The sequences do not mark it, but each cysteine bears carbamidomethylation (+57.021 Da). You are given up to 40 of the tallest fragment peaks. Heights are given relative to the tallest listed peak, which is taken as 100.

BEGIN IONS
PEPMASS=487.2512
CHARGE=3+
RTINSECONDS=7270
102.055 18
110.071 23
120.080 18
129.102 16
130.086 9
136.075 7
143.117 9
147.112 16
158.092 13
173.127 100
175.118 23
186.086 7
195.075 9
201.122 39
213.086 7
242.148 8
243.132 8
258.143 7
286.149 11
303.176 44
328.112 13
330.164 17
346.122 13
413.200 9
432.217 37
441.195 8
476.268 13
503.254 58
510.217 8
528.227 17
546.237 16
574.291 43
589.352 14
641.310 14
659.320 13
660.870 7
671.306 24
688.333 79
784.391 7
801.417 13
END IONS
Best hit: SLETDLLNAAEQR (99%)
Mods: none
Molecular formula: C60H102N18O24
Calculated monoisotopic mass: 1458.7314 Da
Mass error: +0.2 ppm
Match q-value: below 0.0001
Protein match: Myosin-10-like (myh14, A0A671X9Y8)
Protein positions: 1042-1054
Taxon: Sparus aurata
Observed mass: 1458.732 Da
Matched peaks:
m/z 175.118: y1
m/z 303.176: y2
m/z 432.217: y3
m/z 503.254: y4
m/z 574.291: y5
m/z 688.333: y6
m/z 801.417: y7
m/z 201.122: b2
m/z 330.164: b3
m/z 546.237: b5
m/z 659.320: b6
m/z 158.092: y1-NH3
m/z 286.149: y2-NH3
m/z 671.306: y6-NH3
m/z 784.391: y7-NH3
m/z 413.200: b4-H2O
m/z 528.227: b5-H2O
m/z 641.310: b6-H2O
m/z 173.127: a2
m/z 186.086: int. NA
m/z 243.132: int. LE
m/z 328.112: int. ETD-H2O
m/z 346.122: int. ETD
m/z 102.055: immonium E

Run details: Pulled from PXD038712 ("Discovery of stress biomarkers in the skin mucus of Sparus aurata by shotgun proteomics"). Organism(s): Sparus aurata. Sample details: material: skin mucus; treatment: hypoxia. Digestion was done with trypsin. Data acquired on Q Exactive.